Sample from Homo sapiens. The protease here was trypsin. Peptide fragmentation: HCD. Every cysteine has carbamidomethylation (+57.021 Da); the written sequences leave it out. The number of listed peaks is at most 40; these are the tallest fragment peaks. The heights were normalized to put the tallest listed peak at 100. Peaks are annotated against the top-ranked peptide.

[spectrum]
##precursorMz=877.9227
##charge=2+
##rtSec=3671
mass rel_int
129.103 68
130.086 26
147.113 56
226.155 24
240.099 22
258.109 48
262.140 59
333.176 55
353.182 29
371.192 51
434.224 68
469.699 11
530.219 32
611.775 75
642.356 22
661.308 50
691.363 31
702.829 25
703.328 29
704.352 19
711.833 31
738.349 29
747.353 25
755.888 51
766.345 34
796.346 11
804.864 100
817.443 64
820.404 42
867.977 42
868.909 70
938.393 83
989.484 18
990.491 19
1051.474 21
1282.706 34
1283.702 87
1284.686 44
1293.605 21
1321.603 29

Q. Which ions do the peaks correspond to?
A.
- 147.113: y1
- 262.140: y2
- 333.176: y3
- 434.224: y4
- 704.352: y7
- 817.443: y8
- 989.484: y10
- 691.363: y13^2+
- 755.888: y14^2+
- 820.404: y15^2+
- 530.219: b4
- 766.345: b6
- 938.393: b8
- 469.699: b8^2+
- 1051.474: b9
- 611.775: b11^2+
- 1321.603: b12
- 661.308: b12^2+
- 711.833: b13^2+
- 747.353: b14^2+
- 804.864: b15^2+
- 129.103: y1-18
- 130.086: y1-17
- 702.829: b13-18^2+
- 703.328: b13-17^2+
- 738.349: b14-18^2+
- 796.346: b15-17^2+
- 868.909: parent-18^2+
- 990.491: y10 M+1

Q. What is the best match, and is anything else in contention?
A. DEERHVGDLGNVTADK
ID confidence: 0.99

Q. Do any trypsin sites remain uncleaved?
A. Missed after R4; count 1.

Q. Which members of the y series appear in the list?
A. y1, y2, y3, y4, y7, y8, y10, y13, y14 and y15.

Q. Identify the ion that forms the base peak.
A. The annotation at m/z 804.864 is b15^2+, which stands for the first 15 residues (DEERHVGDLGNVTAD), charge 2+.